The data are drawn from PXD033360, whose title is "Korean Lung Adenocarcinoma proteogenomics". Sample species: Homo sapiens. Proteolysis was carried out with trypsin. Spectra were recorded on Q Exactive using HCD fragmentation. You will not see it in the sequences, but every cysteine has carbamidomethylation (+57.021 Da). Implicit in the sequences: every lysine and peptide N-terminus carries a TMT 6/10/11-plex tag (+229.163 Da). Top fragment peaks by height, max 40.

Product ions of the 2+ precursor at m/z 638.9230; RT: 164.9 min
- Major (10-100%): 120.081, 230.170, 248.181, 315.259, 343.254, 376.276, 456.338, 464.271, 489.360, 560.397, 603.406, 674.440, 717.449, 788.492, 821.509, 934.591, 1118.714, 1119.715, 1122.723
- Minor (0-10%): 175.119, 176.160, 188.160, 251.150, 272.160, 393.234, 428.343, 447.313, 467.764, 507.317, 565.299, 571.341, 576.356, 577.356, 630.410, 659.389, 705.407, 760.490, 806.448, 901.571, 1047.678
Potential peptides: {"LLFNALK": "secure"}
Modifications: only the fixed ones
Error: -0.5 ppm
Matched intensity: 69%
Backbone bonds with an ion: 6 of 6
Species: Homo sapiens
Precursor neutral mass: 1275.831 Da
Residues whose order the peaks leave open: none
Interpreted peaks: 376.276 [y1], 489.360 [y2], 560.397 [y3], 674.440 [y4], 821.509 [y5], 934.591 [y6], 343.254 [b1], 456.338 [b2], 603.406 [b3], 717.449 [b4], 788.492 [b5], 901.571 [b6], 315.259 [a1], 428.343 [a2], 760.490 [a5], 630.410 [parent-NH3++], 120.081 [imm F], 230.170 [tag ion]